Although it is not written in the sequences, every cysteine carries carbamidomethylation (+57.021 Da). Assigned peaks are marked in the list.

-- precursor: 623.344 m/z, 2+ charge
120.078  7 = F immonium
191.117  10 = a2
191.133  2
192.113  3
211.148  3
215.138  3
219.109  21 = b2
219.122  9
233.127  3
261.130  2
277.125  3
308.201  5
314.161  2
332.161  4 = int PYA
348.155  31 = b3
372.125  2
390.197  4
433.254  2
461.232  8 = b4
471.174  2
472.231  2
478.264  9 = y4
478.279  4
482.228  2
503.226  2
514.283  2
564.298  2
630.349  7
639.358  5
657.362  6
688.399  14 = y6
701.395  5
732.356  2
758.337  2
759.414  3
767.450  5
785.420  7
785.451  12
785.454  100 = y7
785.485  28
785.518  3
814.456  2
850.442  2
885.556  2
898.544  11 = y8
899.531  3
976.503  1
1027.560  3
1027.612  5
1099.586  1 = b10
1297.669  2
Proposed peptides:
  AFELPPLPYAK 98%
PTMs: none
Elemental formula: C62H92N12O15
Cleavages seen: 6 of 10
Residues the ladder does not order: A1-F2, P6-L7, P8-A10

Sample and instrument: The sample was obtained from Pseudomonas syringae. The sample: material: culture supernatant (secretome); medium: hrp-inducing minimal medium (HIM). The enzyme used for digestion was trypsin. Instrument for these spectra: TripleTOF 5600.